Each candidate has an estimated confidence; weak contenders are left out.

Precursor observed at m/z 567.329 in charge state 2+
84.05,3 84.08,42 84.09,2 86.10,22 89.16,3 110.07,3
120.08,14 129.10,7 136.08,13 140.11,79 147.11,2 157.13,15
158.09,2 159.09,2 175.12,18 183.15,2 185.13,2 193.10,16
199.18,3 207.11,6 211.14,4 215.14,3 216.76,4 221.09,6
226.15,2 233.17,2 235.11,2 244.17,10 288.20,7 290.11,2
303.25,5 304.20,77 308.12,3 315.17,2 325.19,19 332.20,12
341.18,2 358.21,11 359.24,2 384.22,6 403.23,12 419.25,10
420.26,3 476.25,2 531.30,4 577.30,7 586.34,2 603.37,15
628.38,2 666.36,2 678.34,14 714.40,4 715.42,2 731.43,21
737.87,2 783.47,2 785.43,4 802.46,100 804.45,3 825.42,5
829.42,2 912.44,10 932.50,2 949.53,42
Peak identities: [(175.12, "y(1)+ +R"), (288.20, "y(2)+ +L"), (419.25, "y(3)+ +M"), (603.37, "y(4)+ +K(prop)"), (731.43, "y(5)+ +Q"), (802.46, "y(6)+ +A"), (949.53, "y(7)+ +F"), (332.20, "b(2)+ +K(prop)F"), (403.23, "b(3)+ +A"), (531.30, "b(4)+ +Q"), (715.42, "b(5)+ +K(prop)"), (358.21, "b(5)++"), (158.09, "y(1)-NH3+"), (586.34, "y(4)-NH3+"), (714.40, "y(5)-NH3+"), (785.43, "y(6)-NH3+"), (932.50, "y(7)-NH3+"), (315.17, "b(2)-NH3+"), (157.13, "a(1)+"), (304.20, "a(2)+"), (84.05, "Imm-Q-NH3"), (86.10, "Imm-L/I"), (120.08, "Imm-F")]
Match: K(prop)FAQK(prop)MLR
Posterior probability: 0.55
Other possibilities: (prop)-KFAQK(prop)MLR 0.35
The site of the modification is ambiguous.
Protein's organism: Homo sapiens | Neutral mass: 1132.643 Da

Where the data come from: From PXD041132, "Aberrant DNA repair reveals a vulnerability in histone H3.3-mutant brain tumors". Sample source (organism): Homo sapiens. Sample details: strain: U2OS; material: cells (histone gel bands from total extract). The peptides result from digestion with trypsin. Precursors were fragmented using HCD; instrument: Q Exactive HF.